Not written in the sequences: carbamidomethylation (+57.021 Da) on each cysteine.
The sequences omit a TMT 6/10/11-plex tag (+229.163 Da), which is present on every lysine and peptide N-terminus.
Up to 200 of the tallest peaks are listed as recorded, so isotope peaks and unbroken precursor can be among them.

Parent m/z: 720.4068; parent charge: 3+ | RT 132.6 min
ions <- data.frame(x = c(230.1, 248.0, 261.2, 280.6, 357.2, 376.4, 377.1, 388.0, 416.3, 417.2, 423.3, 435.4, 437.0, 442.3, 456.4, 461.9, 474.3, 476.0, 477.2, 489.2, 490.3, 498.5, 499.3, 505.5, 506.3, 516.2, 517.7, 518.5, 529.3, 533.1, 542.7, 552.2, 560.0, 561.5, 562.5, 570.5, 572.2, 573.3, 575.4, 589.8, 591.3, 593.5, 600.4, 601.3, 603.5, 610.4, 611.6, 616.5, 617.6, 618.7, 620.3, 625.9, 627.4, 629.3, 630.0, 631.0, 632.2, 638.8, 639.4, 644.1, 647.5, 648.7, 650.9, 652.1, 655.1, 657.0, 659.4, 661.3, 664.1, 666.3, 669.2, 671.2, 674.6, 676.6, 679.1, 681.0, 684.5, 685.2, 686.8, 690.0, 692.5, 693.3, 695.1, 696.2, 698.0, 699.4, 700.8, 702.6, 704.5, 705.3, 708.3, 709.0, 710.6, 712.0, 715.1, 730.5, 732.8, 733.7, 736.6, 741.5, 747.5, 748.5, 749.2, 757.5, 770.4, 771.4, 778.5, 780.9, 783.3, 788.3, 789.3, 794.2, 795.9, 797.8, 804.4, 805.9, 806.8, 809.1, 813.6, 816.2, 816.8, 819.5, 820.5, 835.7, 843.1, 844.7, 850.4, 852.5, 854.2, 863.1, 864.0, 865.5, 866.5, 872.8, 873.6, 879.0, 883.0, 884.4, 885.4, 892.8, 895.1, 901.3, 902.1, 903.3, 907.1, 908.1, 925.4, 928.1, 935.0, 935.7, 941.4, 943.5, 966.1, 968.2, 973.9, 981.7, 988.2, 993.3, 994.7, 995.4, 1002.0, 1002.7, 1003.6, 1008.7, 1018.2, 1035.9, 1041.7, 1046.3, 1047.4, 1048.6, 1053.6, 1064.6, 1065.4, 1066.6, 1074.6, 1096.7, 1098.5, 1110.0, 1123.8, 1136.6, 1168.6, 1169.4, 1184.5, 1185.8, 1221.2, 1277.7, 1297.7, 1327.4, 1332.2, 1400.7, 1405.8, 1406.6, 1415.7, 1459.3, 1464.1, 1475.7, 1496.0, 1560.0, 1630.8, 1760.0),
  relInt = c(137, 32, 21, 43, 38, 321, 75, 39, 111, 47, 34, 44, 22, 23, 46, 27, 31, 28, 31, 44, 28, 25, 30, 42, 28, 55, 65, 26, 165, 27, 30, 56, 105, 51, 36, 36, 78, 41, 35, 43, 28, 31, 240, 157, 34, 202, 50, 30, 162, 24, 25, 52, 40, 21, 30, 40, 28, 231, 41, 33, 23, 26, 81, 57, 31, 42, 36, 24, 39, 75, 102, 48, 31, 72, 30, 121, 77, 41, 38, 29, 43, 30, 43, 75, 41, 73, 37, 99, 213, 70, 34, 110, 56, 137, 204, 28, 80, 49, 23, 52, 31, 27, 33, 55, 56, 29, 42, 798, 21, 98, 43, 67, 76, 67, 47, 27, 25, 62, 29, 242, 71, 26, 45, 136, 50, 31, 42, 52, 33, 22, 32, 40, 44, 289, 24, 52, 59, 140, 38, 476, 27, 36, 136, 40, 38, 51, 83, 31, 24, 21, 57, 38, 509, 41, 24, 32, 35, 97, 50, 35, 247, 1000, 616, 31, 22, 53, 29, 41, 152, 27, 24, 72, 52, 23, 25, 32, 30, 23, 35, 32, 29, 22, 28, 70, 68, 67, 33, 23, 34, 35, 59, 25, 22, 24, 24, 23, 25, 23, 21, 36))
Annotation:
- y1 +K, 376.4
- y4 +KCD, 1008.7
- y6^2 +PN, 610.4
- y7^2 +G, 638.8
- y9 +PW, 1560.0
- y9^2, 780.9
- y10^2 +A, 816.2
- y11^2 +L, 872.8
- b1 +W, 416.3
- b2 +L, 529.3
- b3 +A, 600.4
- b11^2, 892.8
ID: WLAPWGPNKCDK
Estimated confidence: confident
Mods: only the fixed ones
Formula: C92[13C]12H158N21[15N]3O23S
Precursor error: +0.9 ppm
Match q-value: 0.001
Protein: Protein wntless homolog (Wls, Q6DID7)
Organism: Mus musculus
Observed mass: 2158.199 Da
Stretches of unproven order: P4-W5, P7-N8, K9-D11

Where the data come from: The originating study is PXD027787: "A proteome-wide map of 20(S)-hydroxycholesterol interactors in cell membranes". The sample was taken from Mus musculus. Recorded for this sample: strain: NIH3T3; material: cell lysate; extract: biotinylated 20(S)-hydroxycholesterol probe pulldown; method: TMT6plex labelling, real-time search. Proteins were proteolysed with trypsin. Precursors were fragmented using CID. Fragment tolerance: 0.5 m/z.